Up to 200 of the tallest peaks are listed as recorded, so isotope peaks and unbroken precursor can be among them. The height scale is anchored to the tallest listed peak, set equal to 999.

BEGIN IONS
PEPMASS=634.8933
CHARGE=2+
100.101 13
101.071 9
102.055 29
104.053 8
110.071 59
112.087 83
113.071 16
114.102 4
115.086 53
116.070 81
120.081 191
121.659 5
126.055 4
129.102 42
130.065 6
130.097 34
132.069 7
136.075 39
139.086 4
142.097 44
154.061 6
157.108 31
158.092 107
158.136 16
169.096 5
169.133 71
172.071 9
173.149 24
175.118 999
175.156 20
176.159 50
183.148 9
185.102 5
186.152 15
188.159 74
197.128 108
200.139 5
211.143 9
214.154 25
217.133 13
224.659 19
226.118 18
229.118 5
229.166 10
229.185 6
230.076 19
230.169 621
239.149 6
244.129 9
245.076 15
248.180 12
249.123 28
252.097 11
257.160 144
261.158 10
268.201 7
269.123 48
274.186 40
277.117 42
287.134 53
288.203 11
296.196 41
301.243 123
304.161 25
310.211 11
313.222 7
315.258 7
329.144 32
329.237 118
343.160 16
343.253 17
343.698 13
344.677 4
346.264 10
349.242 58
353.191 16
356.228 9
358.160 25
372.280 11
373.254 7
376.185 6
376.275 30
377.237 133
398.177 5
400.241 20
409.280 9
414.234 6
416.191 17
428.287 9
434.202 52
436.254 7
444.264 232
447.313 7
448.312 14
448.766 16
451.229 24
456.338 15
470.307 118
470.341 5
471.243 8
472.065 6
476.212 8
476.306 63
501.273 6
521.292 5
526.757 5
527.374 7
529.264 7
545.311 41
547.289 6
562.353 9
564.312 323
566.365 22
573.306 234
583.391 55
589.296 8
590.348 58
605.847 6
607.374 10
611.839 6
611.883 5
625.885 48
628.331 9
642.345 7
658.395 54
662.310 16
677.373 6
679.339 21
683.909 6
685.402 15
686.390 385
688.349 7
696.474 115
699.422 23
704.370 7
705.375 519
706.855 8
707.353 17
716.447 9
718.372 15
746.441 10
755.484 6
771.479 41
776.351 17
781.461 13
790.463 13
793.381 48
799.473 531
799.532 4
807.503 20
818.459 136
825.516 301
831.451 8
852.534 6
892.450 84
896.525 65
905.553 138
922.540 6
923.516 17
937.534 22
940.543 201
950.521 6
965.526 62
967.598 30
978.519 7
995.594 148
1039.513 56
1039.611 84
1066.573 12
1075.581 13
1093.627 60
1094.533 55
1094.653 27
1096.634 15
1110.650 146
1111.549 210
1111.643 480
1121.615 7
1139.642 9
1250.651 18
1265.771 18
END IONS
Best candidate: [+229.1629]-VDEILPVVR
Match confidence: secure
Bonds covered: 8 of 8
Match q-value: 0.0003
Taxon: Nematostella vectensis
Residues the ladder does not order: none
Peak identities:
175.118,y1
274.186,y2
373.254,y3
470.307,y4
583.391,y5
696.474,y6
825.516,y7
940.543,y8
329.237,b1
444.264,b2
573.306,b3
686.390,b4
799.473,b5
896.525,b6
995.594,b7
1094.653,b8
157.108,y1-H2O
158.092,y1-NH3
257.160,y2-NH3
356.228,y3-NH3
566.365,y5-NH3
807.503,y7-H2O
922.540,y8-H2O
923.516,y8-NH3
781.461,b5-H2O
301.243,a1
545.311,a3
658.395,a4
771.479,a5
967.598,a7
625.885,prec-H2O²⁺
169.133,int(PV-CO)
183.148,int(LP-CO)
197.128,int(PV)
211.143,int(LP)
245.076,int(DE)
296.196,int(PVV)
310.211,int(LPV)
358.160,int(DEI)
409.280,int(LPVV)
471.243,int(DEIL)
102.055,immonium E
112.087,immonium R-NH3
230.169,cleaved tag

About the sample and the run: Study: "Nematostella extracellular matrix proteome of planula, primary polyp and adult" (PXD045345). The analysed material came from Nematostella vectensis. Proteins were cut into peptides with trypsin. Instrument: Q Exactive.